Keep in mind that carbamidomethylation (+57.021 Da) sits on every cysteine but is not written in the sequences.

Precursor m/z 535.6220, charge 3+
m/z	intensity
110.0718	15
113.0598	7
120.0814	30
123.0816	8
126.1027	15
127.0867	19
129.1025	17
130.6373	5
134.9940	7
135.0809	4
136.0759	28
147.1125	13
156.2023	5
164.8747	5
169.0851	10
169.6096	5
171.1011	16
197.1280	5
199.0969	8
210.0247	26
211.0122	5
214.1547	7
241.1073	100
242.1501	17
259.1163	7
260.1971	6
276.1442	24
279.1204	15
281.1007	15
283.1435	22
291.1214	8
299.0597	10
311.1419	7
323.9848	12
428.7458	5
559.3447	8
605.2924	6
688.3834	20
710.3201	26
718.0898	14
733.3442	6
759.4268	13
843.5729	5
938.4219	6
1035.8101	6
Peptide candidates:
#1 KFAEEQLAEDLALK | very high, 99%
Chemical formula: C72H117N17O24; Cleavages seen: 7 of 13; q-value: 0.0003; Observed mass: 1603.844 Da; Stretches of unproven order: K1-E5, D10-A12
Peak assignments:
- 147.1125: y1
- 260.1971: y2
- 559.3447: y5
- 688.3834: y6
- 759.4268: y7
- 605.2924: b5
- 733.3442: b6
- 129.1025: y1-H2O
- 120.0814: F immonium

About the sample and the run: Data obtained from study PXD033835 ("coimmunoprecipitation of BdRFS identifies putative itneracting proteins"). Sample origin: Brachypodium distachyon. Experimental condition: material: leaf; health: healthy; extract: co-immunoprecipitation eluate, in-gel trypsin digest. The peptides come from proteins digested with trypsin. Instrument for these spectra: Q Exactive HF. Where isotope peaks gave a fragment's charge, it was converted to its singly charged m/z.